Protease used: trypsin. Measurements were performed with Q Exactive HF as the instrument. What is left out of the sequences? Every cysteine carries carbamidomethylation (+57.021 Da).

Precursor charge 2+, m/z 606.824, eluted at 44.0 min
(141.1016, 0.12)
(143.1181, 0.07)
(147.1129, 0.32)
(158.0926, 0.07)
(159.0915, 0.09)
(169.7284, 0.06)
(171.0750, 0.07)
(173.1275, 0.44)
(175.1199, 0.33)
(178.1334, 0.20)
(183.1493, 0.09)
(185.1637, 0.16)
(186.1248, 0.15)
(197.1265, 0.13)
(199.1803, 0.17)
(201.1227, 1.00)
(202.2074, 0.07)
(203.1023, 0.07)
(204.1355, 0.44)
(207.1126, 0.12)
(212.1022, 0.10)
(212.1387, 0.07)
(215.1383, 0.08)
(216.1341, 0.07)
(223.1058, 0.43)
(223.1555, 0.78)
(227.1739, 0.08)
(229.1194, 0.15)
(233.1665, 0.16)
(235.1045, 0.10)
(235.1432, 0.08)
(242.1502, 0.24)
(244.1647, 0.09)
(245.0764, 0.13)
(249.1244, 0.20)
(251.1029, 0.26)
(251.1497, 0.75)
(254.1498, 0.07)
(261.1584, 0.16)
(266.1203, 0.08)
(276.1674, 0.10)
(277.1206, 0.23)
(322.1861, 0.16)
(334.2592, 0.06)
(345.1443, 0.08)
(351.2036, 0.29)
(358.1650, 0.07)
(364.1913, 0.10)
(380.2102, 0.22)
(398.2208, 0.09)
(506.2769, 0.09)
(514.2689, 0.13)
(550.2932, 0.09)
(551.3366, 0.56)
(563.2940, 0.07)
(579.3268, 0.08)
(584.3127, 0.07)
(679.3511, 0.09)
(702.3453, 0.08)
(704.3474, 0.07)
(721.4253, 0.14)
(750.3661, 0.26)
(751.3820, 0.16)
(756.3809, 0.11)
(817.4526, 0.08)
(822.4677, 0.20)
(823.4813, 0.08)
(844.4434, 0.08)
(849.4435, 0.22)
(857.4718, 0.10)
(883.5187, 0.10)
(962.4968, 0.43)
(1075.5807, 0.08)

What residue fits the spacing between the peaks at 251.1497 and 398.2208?
Gap of 147.0711 observed, consistent with residue mass 147.0684 for phenylalanine (F).

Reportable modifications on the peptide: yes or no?
The answer is no.

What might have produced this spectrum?
#1 HLFLSTYFGK (99%)

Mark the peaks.
147.1129 -> y(1) | 186.1248 -> y(2)-H2O | 204.1355 -> y(2) | 223.1555 -> a(2) | 251.1497 -> b(2) | 351.2036 -> y(3) | 380.2102 -> b(3)-H2O | 398.2208 -> b(3) | 514.2689 -> y(4) | 702.3453 -> y(6) | 844.4434 -> b(7)-H2O | 962.4968 -> y(8) | 1075.5807 -> y(9)